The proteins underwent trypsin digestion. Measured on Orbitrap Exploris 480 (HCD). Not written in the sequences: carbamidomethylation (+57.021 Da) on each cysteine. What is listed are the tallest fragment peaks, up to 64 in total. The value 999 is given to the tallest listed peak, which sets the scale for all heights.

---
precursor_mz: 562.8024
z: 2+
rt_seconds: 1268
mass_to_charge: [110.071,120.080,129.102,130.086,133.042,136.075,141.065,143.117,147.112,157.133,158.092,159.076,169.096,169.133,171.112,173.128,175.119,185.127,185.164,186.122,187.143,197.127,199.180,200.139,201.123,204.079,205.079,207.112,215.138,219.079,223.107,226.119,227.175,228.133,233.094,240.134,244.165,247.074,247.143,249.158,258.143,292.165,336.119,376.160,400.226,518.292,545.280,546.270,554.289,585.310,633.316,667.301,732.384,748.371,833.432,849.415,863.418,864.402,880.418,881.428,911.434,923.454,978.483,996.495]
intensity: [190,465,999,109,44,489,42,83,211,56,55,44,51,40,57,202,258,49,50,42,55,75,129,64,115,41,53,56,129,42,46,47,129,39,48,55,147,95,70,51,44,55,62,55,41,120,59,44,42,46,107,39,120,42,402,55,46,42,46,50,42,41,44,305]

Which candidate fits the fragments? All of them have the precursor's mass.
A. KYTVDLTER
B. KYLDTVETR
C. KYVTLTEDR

KYTVDLTER (A).

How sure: secure, 99%
Annotation:
| m/z | ion |
|---|---|
| 136.075 | immonium Y |
| 833.432 | y7 |
| 996.495 | y8 |
| 175.119 | y1 |
| 732.384 | y6 |
| 518.292 | y4 |
| 633.316 | y5 |
| 292.165 | b2 |
| 158.092 | y1-NH3 |
| 978.483 | y8-H2O |
| 554.289 | prec-NH3 2+ |